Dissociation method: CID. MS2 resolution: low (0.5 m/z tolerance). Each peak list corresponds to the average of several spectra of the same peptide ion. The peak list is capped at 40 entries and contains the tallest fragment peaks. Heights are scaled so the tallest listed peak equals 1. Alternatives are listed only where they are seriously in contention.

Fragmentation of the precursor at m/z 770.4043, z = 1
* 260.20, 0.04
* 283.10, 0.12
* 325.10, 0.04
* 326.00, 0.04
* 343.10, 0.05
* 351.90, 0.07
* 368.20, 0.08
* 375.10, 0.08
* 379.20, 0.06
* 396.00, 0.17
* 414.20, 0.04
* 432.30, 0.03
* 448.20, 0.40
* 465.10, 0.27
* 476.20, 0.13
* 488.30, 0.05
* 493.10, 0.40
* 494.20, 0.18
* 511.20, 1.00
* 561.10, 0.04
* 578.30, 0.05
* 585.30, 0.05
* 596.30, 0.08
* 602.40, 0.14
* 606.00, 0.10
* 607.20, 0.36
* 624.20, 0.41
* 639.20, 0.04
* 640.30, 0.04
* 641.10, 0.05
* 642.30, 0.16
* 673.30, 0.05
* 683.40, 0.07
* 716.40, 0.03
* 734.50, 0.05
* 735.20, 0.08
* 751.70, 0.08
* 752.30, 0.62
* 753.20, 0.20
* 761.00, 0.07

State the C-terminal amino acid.
That is lysine (K).

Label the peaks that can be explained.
[(375.10, "y3+"), (602.40, "y5+"), (283.10, "b3+"), (396.00, "b4+"), (511.20, "b5+"), (624.20, "b6+"), (642.30, "y6-NH3+"), (493.10, "b5-H2O+"), (607.20, "b6-NH3+"), (596.30, "a6+"), (752.30, "precursor-H2O+")]

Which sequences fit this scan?
Q(pyro)GNIDIK
Match confidence: confident

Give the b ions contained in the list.
b3, b4, b5 and b6.

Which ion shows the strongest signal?
m/z 511.20 corresponds to b5+, i.e. the first 5 residues (QGNID), charge 1+.

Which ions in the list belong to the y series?
y3 and y5.